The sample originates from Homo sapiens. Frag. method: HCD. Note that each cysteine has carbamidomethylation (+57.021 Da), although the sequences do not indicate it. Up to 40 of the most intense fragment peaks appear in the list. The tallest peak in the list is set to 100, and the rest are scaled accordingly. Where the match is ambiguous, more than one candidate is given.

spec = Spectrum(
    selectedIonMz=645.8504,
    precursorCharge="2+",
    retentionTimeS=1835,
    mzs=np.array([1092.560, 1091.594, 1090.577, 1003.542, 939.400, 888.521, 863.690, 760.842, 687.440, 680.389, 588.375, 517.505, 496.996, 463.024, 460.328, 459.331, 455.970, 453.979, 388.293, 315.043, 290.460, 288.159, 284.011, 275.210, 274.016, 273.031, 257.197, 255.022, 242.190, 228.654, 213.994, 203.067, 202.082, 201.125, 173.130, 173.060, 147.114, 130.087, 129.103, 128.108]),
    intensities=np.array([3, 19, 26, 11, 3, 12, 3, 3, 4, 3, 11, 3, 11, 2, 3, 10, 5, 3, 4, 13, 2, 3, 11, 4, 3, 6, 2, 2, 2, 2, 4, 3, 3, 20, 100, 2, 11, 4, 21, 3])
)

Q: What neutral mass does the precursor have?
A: The expression (m/z − 1.00728) × 2 evaluates to 1289.686 Da.

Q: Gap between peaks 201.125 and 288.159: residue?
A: Between the peaks lies a gap of 87.034, matching serine (S), for which the residue mass is 87.032.

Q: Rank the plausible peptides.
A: SLSDSNVEALKK 99%

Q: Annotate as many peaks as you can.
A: 173.13 a_2, 1090.58 y_10, 129.10 y_1-18, 201.13 b_2, 888.52 y_8, 1003.54 y_9, 147.11 y_1, 588.38 y_5, 459.33 y_4, 275.21 y_2, 687.44 y_6, 130.09 y_1-17, 388.29 y_3, 203.07 int SD, 288.16 b_3, 202.08 int SN, 257.20 y_2-18

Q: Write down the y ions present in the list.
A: y1, y2, y3, y4, y5, y6, y8, y9 and y10.

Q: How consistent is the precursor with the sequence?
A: The m/z calculates to 645.8486, so the error is +2.7 ppm.

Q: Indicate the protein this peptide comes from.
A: Acetyl-coenzyme A thioesterase (ACOT12, Q8WYK0), residues 350 to 361.